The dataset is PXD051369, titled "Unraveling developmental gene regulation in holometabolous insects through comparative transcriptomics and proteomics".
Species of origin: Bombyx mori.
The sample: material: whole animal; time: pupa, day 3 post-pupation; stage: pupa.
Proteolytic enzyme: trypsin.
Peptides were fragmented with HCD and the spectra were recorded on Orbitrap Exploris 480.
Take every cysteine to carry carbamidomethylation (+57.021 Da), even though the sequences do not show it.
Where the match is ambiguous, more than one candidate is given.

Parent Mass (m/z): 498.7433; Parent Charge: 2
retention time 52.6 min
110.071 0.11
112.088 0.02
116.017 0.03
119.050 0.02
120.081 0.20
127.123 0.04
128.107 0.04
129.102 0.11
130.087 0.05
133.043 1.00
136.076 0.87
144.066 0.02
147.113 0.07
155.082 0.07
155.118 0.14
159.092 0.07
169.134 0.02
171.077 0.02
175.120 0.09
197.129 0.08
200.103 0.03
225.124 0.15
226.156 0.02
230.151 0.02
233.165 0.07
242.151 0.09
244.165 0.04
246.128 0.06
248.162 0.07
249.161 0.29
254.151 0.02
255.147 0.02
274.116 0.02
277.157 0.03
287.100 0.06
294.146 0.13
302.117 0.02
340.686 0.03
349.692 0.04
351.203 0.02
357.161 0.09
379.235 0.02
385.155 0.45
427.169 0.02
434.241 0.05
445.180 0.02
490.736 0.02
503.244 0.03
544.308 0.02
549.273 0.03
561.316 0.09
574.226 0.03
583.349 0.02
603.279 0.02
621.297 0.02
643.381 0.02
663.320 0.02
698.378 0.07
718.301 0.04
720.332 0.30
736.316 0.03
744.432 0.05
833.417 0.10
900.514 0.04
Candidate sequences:
#1 YLGNDWTK, 99%
Modifications: none
Chemical formula: C46H65N11O14
Backbone bonds with an ion: 7 of 7
Source protein: Uncharacterized protein (778510, A0FDR2)
Location: 112-119
Measured neutral mass: 995.472 Da
Residues the ladder does not order: none
Annotated peaks: y1 = 147.113, y2 = 248.162, y3 = 434.241, y4 = 549.273, y5 = 663.320, y6 = 720.332, y7 = 833.417, b2 = 277.157, y1-H2O = 129.102, y1-NH3 = 130.087, y2-H2O = 230.151, a2 = 249.161, GND internal = 287.100, Imm-Y = 136.076, Imm-W = 159.092